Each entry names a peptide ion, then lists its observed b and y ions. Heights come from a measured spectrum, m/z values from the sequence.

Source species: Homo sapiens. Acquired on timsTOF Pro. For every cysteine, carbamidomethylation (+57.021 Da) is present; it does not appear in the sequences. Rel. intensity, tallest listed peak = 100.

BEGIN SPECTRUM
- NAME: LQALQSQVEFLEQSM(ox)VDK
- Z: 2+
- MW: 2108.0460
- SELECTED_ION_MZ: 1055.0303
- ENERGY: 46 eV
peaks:
313.187 <100> "b3";
361.208 <76> "y3";
426.271 <65> "b4";
595.276 <41> "y5";
723.334 <68> "y6";
852.377 <41> "y7";
868.489 <40> "b8";
997.531 <45> "b9";
1144.600 <54> "b10";
1241.572 <75> "y10";
1340.640 <39> "y11";
1555.731 <9> "y13"
END SPECTRUM

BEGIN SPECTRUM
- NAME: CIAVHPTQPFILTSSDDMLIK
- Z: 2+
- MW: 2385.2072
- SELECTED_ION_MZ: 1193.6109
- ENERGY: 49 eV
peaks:
373.281 <100> "y3";
504.321 <63> "y4";
734.375 <72> "y6";
907.445 <70> "b8";
908.439 <19> "y8"
END SPECTRUM

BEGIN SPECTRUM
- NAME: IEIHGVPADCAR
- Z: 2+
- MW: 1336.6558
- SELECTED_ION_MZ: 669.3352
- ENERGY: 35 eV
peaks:
406.187 <66> "y3";
493.277 <85> "b4";
550.298 <41> "b5";
689.304 <100> "y6";
788.372 <41> "y7";
845.393 <62> "y8";
932.484 <29> "b9";
982.452 <56> "y9";
1095.536 <55> "y10";
1163.551 <62> "b11"
END SPECTRUM

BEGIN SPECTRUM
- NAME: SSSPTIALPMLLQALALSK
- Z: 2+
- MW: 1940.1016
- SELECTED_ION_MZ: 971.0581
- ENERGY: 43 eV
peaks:
262.103 <43> "b3";
418.266 <64> "y4";
460.204 <100> "b5";
602.387 <65> "y6";
644.325 <43> "b7";
730.446 <42> "y7";
757.409 <61> "b8";
843.530 <58> "y8";
854.462 <81> "b9";
956.614 <52> "y9";
1098.586 <18> "b11";
1184.707 <50> "y11";
1297.791 <52> "y12";
1368.828 <71> "y13"
END SPECTRUM

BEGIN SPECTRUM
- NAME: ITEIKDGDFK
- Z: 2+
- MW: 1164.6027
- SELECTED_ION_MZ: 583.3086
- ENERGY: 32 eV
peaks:
294.181 <61> "y2";
344.182 <42> "b3";
457.266 <49> "b4";
466.230 <25> "y4";
581.257 <82> "y5";
585.361 <45> "b5";
700.388 <42> "b6";
709.352 <61> "y6";
822.436 <42> "y7";
872.436 <100> "b8";
951.478 <41> "y8";
1019.504 <22> "b9";
1052.526 <28> "y9"
END SPECTRUM

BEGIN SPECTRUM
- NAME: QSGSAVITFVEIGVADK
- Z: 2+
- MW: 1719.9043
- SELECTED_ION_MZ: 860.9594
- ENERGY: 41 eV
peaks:
333.177 <6> "y3";
431.188 <100> "b5";
489.267 <53> "y5";
530.257 <47> "b6";
602.351 <93> "y6";
643.341 <80> "b7";
731.393 <95> "y7";
744.389 <79> "b8";
830.462 <53> "y8";
977.530 <35> "y9";
990.525 <71> "b10";
1078.578 <95> "y10";
1191.662 <68> "y11";
1290.730 <20> "y12";
1361.767 <25> "y13";
1448.800 <28> "y14";
1505.821 <12> "y15"
END SPECTRUM

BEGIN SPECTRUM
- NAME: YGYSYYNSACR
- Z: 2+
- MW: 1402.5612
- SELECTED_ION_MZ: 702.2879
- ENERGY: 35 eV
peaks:
406.187 <100> "y3";
493.219 <59> "y4";
607.262 <21> "y5";
770.325 <52> "y6";
933.388 <64> "y7";
1020.420 <74> "y8";
1183.484 <32> "y9"
END SPECTRUM

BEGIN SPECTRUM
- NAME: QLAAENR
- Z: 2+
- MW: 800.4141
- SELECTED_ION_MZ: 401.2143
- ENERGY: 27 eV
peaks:
289.162 <24> "y2";
418.204 <50> "y3";
489.242 <41> "y4";
560.279 <100> "y5";
627.310 <15> "b6";
673.363 <28> "y6"
END SPECTRUM

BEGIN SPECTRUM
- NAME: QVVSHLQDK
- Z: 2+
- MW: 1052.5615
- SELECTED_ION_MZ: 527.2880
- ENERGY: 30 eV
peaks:
262.140 <58> "y2";
390.198 <44> "y3";
414.235 <56> "b4";
503.282 <60> "y4";
551.294 <72> "b5";
640.341 <86> "y5";
664.378 <37> "b6";
727.373 <45> "y6";
792.436 <47> "b7";
826.442 <100> "y7";
907.463 <29> "b8";
925.510 <47> "y8"
END SPECTRUM

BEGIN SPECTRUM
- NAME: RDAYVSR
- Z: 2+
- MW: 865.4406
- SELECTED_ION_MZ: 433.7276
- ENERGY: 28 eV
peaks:
272.135 <100> "b2";
506.236 <88> "b4";
524.283 <61> "y4";
595.320 <32> "y5";
605.304 <40> "b5";
692.336 <31> "b6";
710.347 <44> "y6"
END SPECTRUM

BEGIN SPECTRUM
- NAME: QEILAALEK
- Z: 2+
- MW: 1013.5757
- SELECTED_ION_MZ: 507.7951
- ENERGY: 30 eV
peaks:
258.108 <15> "b2";
276.155 <17> "y2";
371.193 <23> "b3";
389.239 <35> "y3";
460.277 <29> "y4";
484.277 <12> "b4";
531.314 <100> "y5";
555.314 <14> "b5";
626.351 <14> "b6";
644.398 <76> "y6";
757.482 <38> "y7";
868.477 <10> "b8";
886.524 <18> "y8"
END SPECTRUM

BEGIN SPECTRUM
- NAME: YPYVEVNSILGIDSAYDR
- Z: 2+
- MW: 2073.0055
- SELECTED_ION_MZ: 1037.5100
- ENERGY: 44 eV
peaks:
261.123 <58> "b2";
424.187 <49> "b3";
523.255 <47> "b4";
611.278 <50> "y5";
652.298 <100> "b5";
726.305 <43> "y6";
751.366 <45> "b6";
839.389 <50> "y7";
865.409 <47> "b7";
896.411 <45> "y8";
1009.495 <44> "y9";
1065.525 <66> "b9";
1122.579 <34> "y10";
1178.609 <31> "b10";
1323.654 <17> "y12";
1551.765 <19> "y14";
1650.833 <43> "y15"
END SPECTRUM

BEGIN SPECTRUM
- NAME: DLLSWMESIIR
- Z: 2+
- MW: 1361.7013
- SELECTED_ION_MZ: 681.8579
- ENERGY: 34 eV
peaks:
229.118 <100> "b2";
429.234 <41> "b4";
488.319 <80> "y4";
617.362 <45> "y5";
748.402 <57> "y6";
934.482 <46> "y7";
1021.514 <57> "y8";
1134.598 <37> "y9"
END SPECTRUM